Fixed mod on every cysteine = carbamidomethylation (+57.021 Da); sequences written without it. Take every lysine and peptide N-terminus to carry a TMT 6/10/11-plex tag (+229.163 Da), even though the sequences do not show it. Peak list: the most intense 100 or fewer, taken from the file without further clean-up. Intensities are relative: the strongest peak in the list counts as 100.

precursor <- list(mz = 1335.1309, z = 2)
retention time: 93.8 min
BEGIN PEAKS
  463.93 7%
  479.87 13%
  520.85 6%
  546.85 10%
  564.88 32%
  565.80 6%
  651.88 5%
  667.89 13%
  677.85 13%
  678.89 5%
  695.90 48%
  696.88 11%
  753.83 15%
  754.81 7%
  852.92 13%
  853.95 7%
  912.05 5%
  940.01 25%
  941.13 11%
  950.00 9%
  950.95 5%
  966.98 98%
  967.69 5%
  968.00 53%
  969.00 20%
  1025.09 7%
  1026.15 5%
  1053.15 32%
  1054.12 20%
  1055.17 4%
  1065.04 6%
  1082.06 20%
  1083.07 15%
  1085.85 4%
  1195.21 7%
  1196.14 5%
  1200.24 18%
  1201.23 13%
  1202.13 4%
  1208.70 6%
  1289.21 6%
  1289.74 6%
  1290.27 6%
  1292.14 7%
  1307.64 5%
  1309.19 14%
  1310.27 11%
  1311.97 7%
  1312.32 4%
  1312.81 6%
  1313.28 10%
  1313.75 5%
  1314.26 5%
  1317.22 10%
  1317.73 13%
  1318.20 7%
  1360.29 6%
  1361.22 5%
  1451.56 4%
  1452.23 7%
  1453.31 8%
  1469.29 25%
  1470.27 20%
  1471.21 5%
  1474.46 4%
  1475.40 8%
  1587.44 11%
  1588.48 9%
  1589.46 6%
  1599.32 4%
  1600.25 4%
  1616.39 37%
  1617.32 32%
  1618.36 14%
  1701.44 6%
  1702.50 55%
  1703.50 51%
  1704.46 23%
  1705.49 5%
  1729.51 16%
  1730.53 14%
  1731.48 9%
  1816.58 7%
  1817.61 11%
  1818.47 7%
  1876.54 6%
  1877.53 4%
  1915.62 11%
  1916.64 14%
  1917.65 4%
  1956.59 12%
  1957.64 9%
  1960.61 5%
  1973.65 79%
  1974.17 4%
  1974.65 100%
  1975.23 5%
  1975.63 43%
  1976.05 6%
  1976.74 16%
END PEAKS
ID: FSTMPFLFCNIN[Deamidated]NVCNFASR
ID confidence: 0.60
Could also be: FSTMPFLFCNINN[Deamidated]VCNFASR (prob. 0.30)
Species: Homo sapiens
Neutral mass: 2668.247 Da
Ions assigned (first sequence):
463.93	b2
479.87	y4
546.85	b3-H2O
564.88	b3
565.80	b3+i
667.89	a4
677.85	b4-H2O
678.89	b4-H2O+i
695.90	b4
696.88	b4+i
852.92	y7
853.95	y7+i
912.05	a6
940.01	b6
941.13	b6+i
950.00	y8-NH3
950.95	y8-NH3+i
966.98	y8
1025.09	a7
1053.15	b7
1054.12	b7+i
1065.04	y9-NH3
1082.06	y9
1083.07	y9+i
1195.21	y10
1196.14	y10+i
1200.24	b8
1201.23	b8+i
1292.14	y11-NH3
1309.19	y11
1310.27	y11+i
1360.29	b9
1361.22	b9+i
1452.23	y12-NH3
1469.29	y12
1470.27	y12+i
1474.46	b10
1587.44	b11
1588.48	b11+i
1599.32	y13-NH3
1600.25	y13-NH3+i
1616.39	y13
1617.32	y13+i
1702.50	b12
1703.50	b12+i
1729.51	y14
1730.53	y14+i
1816.58	b13
1876.54	y15
1877.53	y15+i
1915.62	b14
1916.64	b14+i
1956.59	y16-NH3
1957.64	y16-NH3+i
1973.65	y16

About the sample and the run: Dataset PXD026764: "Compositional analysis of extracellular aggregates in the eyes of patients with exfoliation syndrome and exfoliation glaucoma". Taxon: Homo sapiens. Lens capsule and aqueous humor from cataract surgery patients with exfoliation syndrome or exfoliation glaucoma were compared with cataract controls using TMT proteomics. The aim was to define the composition of exfoliation material and find biomarkers. Digest: trypsin. Fragmentation was carried out by CID, with Orbitrap Fusion as the instrument. Fragments were measured at unit resolution, so match them within 0.5 m/z.